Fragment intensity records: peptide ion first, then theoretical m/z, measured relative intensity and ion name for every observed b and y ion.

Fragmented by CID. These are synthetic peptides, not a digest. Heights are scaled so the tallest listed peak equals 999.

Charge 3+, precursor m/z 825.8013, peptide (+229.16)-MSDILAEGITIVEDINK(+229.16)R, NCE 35
{266.692, 10} = y(2)++, {323.714, 30} = y(3)++, {361.211, 30} = b(1), {380.256, 460} = y(4)++, {437.769, 170} = y(5)++,
{448.243, 130} = b(2), {502.290, 40} = y(6)++, {532.377, 10} = y(2), {551.825, 40} = y(7)++, {563.270, 519} = b(3),
{608.367, 50} = y(8)++, {646.420, 80} = y(3), {658.890, 190} = y(9)++, {676.354, 250} = b(4), {715.432, 90} = y(10)++,
{743.943, 350} = y(11)++, {759.504, 290} = y(4), {789.438, 450} = b(5), {808.464, 230} = y(12)++, {843.983, 150} = y(13)++,
{860.475, 160} = b(6), {874.531, 150} = y(5), {900.525, 200} = y(14)++, {957.067, 639} = y(15)++, {989.518, 220} = b(7),
{1003.573, 190} = y(6), {1014.581, 70} = y(16)++, {1046.539, 190} = b(8), {1058.097, 240} = y(17)++, {1102.642, 430} = y(7),
{1151.142, 300} = b(17)++, {1159.623, 999} = b(9), {1215.726, 170} = y(8), {1260.671, 40} = b(10), {1316.774, 140} = y(9),
{1373.755, 30} = b(11), {1429.858, 30} = y(10), {1472.823, 10} = b(12), {1486.879, 50} = y(11), {1601.866, 70} = b(13),
{1686.959, 20} = y(13), {1716.893, 130} = b(14)

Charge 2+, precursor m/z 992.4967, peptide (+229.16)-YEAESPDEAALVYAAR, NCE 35
{317.193, 20} = y(3), {393.234, 230} = b(1), {480.257, 140} = y(4), {482.267, 20} = y(9)++, {522.276, 609} = b(2),
{579.325, 90} = y(5), {588.306, 10} = y(11)++, {593.313, 350} = b(3), {692.409, 80} = y(6), {722.356, 999} = b(4),
{763.446, 100} = y(7), {809.388, 709} = b(5), {834.483, 360} = y(8), {906.441, 30} = b(6), {963.526, 999} = y(9),
{1021.468, 669} = b(7), {1078.553, 80} = y(10), {1150.510, 240} = b(8), {1175.605, 929} = y(11), {1221.547, 110} = b(9),
{1262.638, 939} = y(12), {1292.584, 200} = b(10), {1391.680, 280} = y(13), {1405.668, 170} = b(11), {1462.717, 559} = y(14),
{1504.737, 230} = b(12), {1591.760, 300} = y(15), {1667.800, 70} = b(13), {1738.837, 50} = b(14), {1809.874, 90} = b(15)

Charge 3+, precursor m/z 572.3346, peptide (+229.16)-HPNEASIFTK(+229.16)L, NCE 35
{367.229, 83} = b(1), {389.706, 333} = b(5)++, {425.784, 166} = y(5)++, {433.222, 500} = b(6)++, {489.360, 999} = y(2),
{590.407, 666} = y(3), {613.822, 583} = b(9)++, {737.476, 749} = y(4), {778.405, 83} = b(5), {978.521, 83} = b(7)

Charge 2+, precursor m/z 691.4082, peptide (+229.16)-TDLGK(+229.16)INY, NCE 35
{331.218, 110} = b(1), {446.245, 929} = b(2), {487.308, 500} = b(5)++, {543.850, 649} = b(6)++, {559.329, 140} = b(3),
{600.871, 999} = b(7)++, {616.350, 60} = b(4), {766.466, 60} = y(4), {823.488, 270} = y(5), {936.572, 829} = y(6),
{973.608, 30} = b(5), {1051.599, 190} = y(7), {1086.692, 20} = b(6)

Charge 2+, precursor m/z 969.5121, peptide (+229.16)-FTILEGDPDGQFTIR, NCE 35
{377.239, 50} = b(1), {478.286, 80} = b(2), {536.319, 10} = y(4), {591.370, 110} = b(3), {704.454, 130} = b(4),
{721.399, 509} = y(6), {833.497, 190} = b(5), {890.518, 50} = b(6), {933.479, 999} = y(8), {1005.545, 879} = b(7),
{1048.506, 20} = y(9), {1105.527, 100} = y(10), {1217.625, 260} = b(9), {1234.570, 60} = y(11), {1347.654, 80} = y(12),
{1402.705, 20} = b(11), {1460.738, 30} = y(13), {1561.786, 40} = y(14), {1763.905, 10} = b(14)

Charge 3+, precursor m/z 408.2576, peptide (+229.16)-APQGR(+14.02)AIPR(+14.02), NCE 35
{143.597, 20} = y(2)++, {189.135, 190} = y(1), {235.658, 10} = y(4)++, {286.187, 300} = y(2), {301.207, 300} = b(1),
{320.716, 30} = y(5)++, {349.227, 619} = y(6)++, {377.232, 999} = b(5)++, {398.260, 100} = b(2), {399.271, 849} = y(3),
{412.751, 130} = b(6)++, {461.783, 330} = y(8)++, {469.293, 729} = b(7)++, {470.309, 609} = y(4), {517.819, 140} = b(8)++,
{526.319, 589} = b(3), {583.340, 190} = b(4), {640.425, 10} = y(5), {697.447, 20} = y(6)

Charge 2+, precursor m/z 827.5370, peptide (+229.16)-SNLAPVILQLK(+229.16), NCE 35
{317.202, 40} = b(1), {376.276, 230} = y(1), {431.245, 170} = b(2), {489.360, 230} = y(2), {544.329, 400} = b(3),
{615.366, 819} = b(4), {617.418, 160} = y(3), {669.440, 10} = y(10)++, {712.419, 50} = b(5), {730.502, 200} = y(4),
{811.488, 140} = b(6), {843.586, 100} = y(5), {924.572, 140} = b(7), {942.655, 30} = y(6), {1037.656, 120} = b(8),
{1039.708, 999} = y(7), {1110.745, 260} = y(8), {1165.714, 200} = b(9), {1223.829, 50} = y(9), {1278.798, 120} = b(10),
{1337.872, 60} = y(10)

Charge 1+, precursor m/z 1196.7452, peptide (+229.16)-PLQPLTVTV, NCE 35
{440.307, 110} = b(2), {568.366, 929} = b(3), {629.387, 40} = y(6), {665.418, 50} = b(4), {757.445, 20} = y(7),
{778.502, 290} = b(5), {879.550, 559} = b(6), {978.619, 999} = b(7), {1079.666, 539} = b(8)

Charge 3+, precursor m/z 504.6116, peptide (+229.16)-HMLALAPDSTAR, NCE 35
{175.119, 10} = y(1), {246.156, 10} = y(2), {306.180, 40} = b(3)++, {323.661, 609} = y(6)++, {341.699, 180} = b(4)++,
{347.204, 20} = y(3), {359.180, 120} = y(7)++, {367.229, 30} = b(1), {398.241, 829} = b(5)++, {415.722, 20} = y(8)++,
{433.760, 999} = b(6)++, {434.236, 629} = y(4), {451.241, 30} = y(9)++, {482.286, 100} = b(7)++, {498.270, 50} = b(2),
{549.263, 60} = y(5), {573.303, 10} = y(11)++, {583.315, 20} = b(9)++, {611.354, 40} = b(3), {633.839, 60} = b(10)++,
{646.315, 969} = y(6), {682.391, 80} = b(4), {717.353, 70} = y(7), {795.475, 40} = b(5), {830.437, 20} = y(8),
{866.512, 200} = b(6), {901.474, 10} = y(9)

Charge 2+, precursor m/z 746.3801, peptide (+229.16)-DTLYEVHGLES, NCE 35
{345.197, 30} = b(1), {446.245, 10} = b(2), {542.257, 130} = y(5), {544.285, 210} = b(7)++, {559.329, 70} = b(3),
{572.795, 509} = b(8)++, {629.337, 260} = b(9)++, {641.325, 70} = y(6), {693.859, 999} = b(10)++, {722.392, 50} = b(4),
{770.368, 10} = y(7), {851.435, 360} = b(5), {933.431, 20} = y(8), {950.503, 509} = b(6), {1087.562, 70} = b(7),
{1147.563, 10} = y(10)

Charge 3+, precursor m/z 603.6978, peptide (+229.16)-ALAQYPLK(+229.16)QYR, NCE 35
{175.119, 75} = y(1), {301.207, 320} = b(1), {338.182, 57} = y(2), {412.253, 57} = y(4)++, {414.291, 377} = b(2),
{466.241, 113} = y(3), {468.795, 19} = y(5)++, {485.328, 471} = b(3), {517.321, 754} = y(6)++, {598.853, 302} = y(7)++,
{613.387, 999} = b(4), {662.882, 226} = y(8)++, {672.426, 754} = b(8)++, {698.401, 622} = y(9)++, {736.456, 792} = b(9)++,
{754.943, 980} = y(10)++, {776.450, 641} = b(5), {817.987, 999} = b(10)++, {823.499, 94} = y(4), {936.583, 38} = y(5),
{986.587, 19} = b(7), {1033.636, 339} = y(6), {1196.699, 75} = y(7), {1324.757, 38} = y(8)